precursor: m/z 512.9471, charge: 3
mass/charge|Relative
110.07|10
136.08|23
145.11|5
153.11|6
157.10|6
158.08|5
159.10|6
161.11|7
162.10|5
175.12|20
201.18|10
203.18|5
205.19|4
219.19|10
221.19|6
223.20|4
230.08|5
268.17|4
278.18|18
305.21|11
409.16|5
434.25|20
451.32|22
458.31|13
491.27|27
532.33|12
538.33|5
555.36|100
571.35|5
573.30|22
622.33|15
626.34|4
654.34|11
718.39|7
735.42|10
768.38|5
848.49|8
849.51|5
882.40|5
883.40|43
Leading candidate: (+304.21)-EGYNDVPGLLR (almost certain)
PTMs: an iTRAQ 8-plex tag on the N-terminus; Calculated monoisotopic mass: 1535.8251 Da; Bond coverage: 8 of 10; Protein: Mitochondrial import inner membrane translocase subunit TIM50 (PTTT1_LOCUS1416, A0A8J9X0N9); Residues whose order the peaks leave open: G8-L10
Annotated peaks: 136.08 imm(Y) | 175.12 y1+ | 230.08 ND internal | 268.17 PGL internal | 278.18 y5++ | 434.25 b1+ | 458.31 y4+ | 491.27 b2+ | 538.33 y5-NH3+ | 555.36 y5+ | 626.34 a3+ | 654.34 b3+ | 768.38 b4+ | 883.40 b5+

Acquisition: The sample originates from Phaeodactylum tricornutum. Sample conditions: material: cells. Proteins were subjected to digestion with trypsin. Instrument | LTQ Orbitrap Velos.